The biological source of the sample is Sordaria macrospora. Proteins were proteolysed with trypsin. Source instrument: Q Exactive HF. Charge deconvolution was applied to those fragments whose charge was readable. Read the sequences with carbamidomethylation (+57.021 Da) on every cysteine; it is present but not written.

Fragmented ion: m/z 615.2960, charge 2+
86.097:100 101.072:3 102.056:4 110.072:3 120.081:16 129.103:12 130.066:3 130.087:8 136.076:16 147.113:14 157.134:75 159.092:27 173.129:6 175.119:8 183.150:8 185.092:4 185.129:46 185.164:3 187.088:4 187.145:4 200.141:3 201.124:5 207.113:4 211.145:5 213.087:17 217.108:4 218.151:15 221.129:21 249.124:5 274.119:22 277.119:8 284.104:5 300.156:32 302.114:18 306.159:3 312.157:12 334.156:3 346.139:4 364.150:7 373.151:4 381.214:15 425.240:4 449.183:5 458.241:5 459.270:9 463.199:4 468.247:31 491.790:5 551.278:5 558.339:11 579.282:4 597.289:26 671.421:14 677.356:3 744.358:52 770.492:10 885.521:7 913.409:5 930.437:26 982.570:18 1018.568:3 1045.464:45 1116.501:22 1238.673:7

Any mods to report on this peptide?
No.

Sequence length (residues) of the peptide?
It has 10 residues.

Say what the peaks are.
147.113 -> y1, 218.151 -> y2, 381.214 -> y3, 468.247 -> y4, 597.289 -> y5, 744.358 -> y6, 930.437 -> y7, 1045.464 -> y8, 1116.501 -> y9, 185.129 -> b2, 300.156 -> b3, 129.103 -> y1-H2O, 130.087 -> y1-NH3, 200.141 -> y2-H2O, 201.124 -> y2-NH3, 579.282 -> y5-H2O, 913.409 -> y7-NH3, 157.134 -> a2, 249.124 -> int. FE-CO, 274.119 -> int. DW-CO, 277.119 -> int. FE, 302.114 -> int. DW, 306.159 -> int. WF-CO, 334.156 -> int. WF, 346.139 -> int. FES-H2O, 364.150 -> int. FES, 373.151 -> int. ADW, 449.183 -> int. DWF, 463.199 -> int. WFE, 86.097 -> L/I immonium, 102.056 -> E immonium, 120.081 -> F immonium, 136.076 -> Y immonium, 159.092 -> W immonium

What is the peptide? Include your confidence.
LADWFESYAK (0.99)

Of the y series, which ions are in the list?
y1, y2, y3, y4, y5, y6, y7, y8 and y9.

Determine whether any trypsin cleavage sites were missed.
None were missed.

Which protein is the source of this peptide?
FAD/NAD(P)-binding domain-containing protein (SMACR_05687, A0A8S8ZW16), residues 294 to 303.

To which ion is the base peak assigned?
The ion L/I immonium accounts for m/z 86.097: the immonium ion of leucine or isoleucine.